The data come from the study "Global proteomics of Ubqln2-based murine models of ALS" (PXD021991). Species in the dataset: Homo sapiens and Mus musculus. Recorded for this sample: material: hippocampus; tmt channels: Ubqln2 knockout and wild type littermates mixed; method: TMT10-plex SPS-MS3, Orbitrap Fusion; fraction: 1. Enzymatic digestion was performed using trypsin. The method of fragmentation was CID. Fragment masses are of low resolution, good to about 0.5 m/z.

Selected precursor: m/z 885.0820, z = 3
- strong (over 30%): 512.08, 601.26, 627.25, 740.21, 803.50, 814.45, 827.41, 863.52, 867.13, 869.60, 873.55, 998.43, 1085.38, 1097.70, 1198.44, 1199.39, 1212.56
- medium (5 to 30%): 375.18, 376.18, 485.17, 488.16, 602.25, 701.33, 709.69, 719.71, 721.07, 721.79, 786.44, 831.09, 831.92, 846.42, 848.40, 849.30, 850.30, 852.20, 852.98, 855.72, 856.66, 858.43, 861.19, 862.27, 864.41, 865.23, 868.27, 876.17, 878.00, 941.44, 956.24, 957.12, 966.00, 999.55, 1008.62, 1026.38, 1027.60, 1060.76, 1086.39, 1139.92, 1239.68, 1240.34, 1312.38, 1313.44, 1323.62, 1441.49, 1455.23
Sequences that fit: {"(+229.16)-EEIPEEELNEDVEEIDHAER": "secure"}
PTMs: a TMT 6/10/11-plex tag on the N-terminus | Molecular formula: C108[13C]4H174N27[15N]O46 | Monoisotopic mass: 2652.2242 Da | Explained intensity: 46% | Cleavages seen: 15 of 19 | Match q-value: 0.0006
Peak annotations: b(3)+ = 601.26, y(7)+ = 869.60, y(8)+ = 998.43, b(7)+ = 1085.38, y(5)+ = 627.25, b(5)+ = 827.41, y(10)+ = 1212.56, y(9)+ = 1097.70, b(8)+ = 1198.44, y(4)+ = 512.08, y(6)+ = 740.21, b(8)+ iso1 = 1199.39, b(6)+ = 956.24, b(19)++ = 1240.34, b(3)+ iso1 = 602.25, b(2)+ = 488.16, b(7)+ iso1 = 1086.39, b(17)++ = 1139.92, b(10)++ = 721.79, y(8)+ iso1 = 999.55, y(3)+ = 375.18, b(10)+ = 1441.49